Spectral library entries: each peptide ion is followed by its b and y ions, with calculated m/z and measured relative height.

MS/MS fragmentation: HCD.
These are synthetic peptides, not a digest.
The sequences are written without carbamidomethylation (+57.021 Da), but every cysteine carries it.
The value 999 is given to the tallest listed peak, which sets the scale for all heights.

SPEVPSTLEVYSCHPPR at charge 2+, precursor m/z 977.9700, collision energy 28
175.1190	49	y1+
185.0921	130	b2+
272.1717	23	y2+
314.1347	845	b3+
369.2245	306	y3+
413.2031	469	b4+
506.2834	37	y4+
510.2558	21	b5+
698.3356	25	b7+
753.3461	88	y6+
771.8721	999	y13++
821.4063	176	y14++
885.9276	80	y15++
916.4094	140	y7+
934.4540	84	y16++
940.4622	38	b9+
1015.4778	80	y8+
1039.5306	30	b10+
1144.5204	110	y9+
1257.6045	84	y10+
1358.6521	50	y11+
1445.6842	62	y12+
1542.7369	932	y13+
1586.7156	51	b14+

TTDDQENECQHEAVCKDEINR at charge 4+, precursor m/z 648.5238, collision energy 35
175.1190	172	y1+
203.1026	999	b2+
289.1619	124	y2+
387.7089	132	y6++
402.2459	324	y3+
433.1565	114	b4+
467.7242	372	y7++
517.2584	316	y8++
531.2885	638	y4+
552.7770	285	y9++
617.2982	347	y10++
634.6125	438	y15+++
646.3155	980	y5+
677.6266	127	y16+++
685.8277	582	y11++
749.8570	211	y12++
774.4105	320	y6+
796.9975	250	y19+++
829.8723	605	y13++
894.3936	405	y14++
934.4411	617	y7+
951.4151	963	y15++
1015.9363	644	y16++
1104.5466	274	y9+
1233.5892	146	y10+

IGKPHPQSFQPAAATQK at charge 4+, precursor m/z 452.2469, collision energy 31
147.1128	101	y1+
171.1128	78	b2+
259.6503	29	y5++
275.1714	55	y2+
343.6952	170	y7++
376.2191	214	y3+
379.7190	32	b7++
423.2350	85	b8++
447.2562	429	y4+
496.7693	257	b9++
518.2933	999	y5+
533.3195	68	b5+
560.7985	691	b10++
589.3304	631	y6+
644.8435	33	b12++
680.3621	23	b13++
686.3832	166	y7+
758.4308	31	b7+
992.5312	25	b9+

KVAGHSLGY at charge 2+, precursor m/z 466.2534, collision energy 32
182.0812	999	y1+
228.1707	133	b2+
239.1026	951	y2+
247.1477	507	b5++
290.6637	862	b6++
299.2078	65	b3+
347.2057	133	b7++
352.1867	98	y3+
356.2292	50	b4+
375.7165	264	b8++
439.2187	52	y4+
493.2881	421	b5+
576.2776	262	y5+
580.3202	507	b6+
633.2991	186	y6+
693.4042	169	b7+
704.3362	737	y7+
750.4257	151	b8+
803.4046	408	y8+